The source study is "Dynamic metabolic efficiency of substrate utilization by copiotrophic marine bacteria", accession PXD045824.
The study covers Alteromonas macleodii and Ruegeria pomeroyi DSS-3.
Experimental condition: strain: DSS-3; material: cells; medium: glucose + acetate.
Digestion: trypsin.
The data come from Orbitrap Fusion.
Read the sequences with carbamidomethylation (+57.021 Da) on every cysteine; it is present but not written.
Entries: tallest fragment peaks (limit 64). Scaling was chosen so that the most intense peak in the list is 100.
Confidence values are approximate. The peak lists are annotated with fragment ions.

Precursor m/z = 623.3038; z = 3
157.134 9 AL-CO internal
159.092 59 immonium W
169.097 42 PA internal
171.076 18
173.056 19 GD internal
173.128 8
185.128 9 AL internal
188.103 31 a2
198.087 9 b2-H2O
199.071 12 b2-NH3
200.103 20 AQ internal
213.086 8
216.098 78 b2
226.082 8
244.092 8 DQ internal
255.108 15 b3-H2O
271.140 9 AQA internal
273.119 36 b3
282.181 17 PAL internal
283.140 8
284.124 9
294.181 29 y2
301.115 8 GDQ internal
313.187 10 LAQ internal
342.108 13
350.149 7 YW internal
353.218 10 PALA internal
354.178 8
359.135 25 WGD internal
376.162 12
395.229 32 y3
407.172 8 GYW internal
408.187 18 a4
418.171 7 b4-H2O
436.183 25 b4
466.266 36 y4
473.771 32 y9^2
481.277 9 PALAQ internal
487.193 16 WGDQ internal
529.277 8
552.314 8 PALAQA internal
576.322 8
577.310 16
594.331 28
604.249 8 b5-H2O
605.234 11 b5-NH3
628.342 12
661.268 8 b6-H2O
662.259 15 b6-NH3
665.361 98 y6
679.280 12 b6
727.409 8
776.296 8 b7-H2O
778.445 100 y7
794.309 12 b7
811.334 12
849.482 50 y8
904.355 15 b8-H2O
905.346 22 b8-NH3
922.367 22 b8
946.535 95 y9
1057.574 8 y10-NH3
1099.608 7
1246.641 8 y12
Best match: NTGYWGDQPALAQATFK (99%)
Modified residues: none
Formula: C85H122N22O26
Monoisotopic mass: 1866.8901 Da
Error: -0.3 ppm
Backbone bonds with an ion: 13 of 16
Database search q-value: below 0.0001
Protein's organism: Ruegeria pomeroyi
Order not fixed by the main ion series: N1-T2, A12-Q13, F16-K17